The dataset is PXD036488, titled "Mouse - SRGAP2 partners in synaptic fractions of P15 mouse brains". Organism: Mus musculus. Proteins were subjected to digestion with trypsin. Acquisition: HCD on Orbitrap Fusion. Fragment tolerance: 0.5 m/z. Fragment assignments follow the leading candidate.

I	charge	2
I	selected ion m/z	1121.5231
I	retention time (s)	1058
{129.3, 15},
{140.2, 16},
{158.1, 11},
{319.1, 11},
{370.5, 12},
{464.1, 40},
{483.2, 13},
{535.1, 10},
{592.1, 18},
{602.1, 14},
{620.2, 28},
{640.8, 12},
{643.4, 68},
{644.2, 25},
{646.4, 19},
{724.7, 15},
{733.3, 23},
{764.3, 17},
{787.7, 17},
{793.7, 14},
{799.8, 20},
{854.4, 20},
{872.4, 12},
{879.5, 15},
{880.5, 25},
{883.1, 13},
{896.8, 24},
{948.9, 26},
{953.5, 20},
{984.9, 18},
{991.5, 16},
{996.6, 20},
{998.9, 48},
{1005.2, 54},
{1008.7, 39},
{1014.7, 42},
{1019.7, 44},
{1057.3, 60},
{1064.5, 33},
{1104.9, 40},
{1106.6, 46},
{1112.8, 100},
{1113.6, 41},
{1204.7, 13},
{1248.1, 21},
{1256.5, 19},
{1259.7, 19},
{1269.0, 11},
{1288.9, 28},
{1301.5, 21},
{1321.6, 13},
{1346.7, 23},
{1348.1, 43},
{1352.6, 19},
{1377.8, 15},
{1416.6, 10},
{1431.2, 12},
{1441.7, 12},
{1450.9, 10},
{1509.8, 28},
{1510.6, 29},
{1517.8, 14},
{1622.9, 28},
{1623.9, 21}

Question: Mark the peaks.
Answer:
y4: 464.1
b4: 483.2
y5: 535.1
b5-H2O: 602.1
b5: 620.2
y6-H2O: 646.4
b6: 733.3
b14^2+: 854.4
y15^2+: 880.5
b17^2+: 1005.2
p-H2O^2+: 1112.8
y11: 1259.7
y12: 1346.7
y13: 1509.8
y13 isotope: 1510.6
y14: 1622.9
y14 isotope: 1623.9

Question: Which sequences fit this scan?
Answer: SEEHHLYSNPVREEATESK
Confidence in the match: 99%
Alternative assignments: -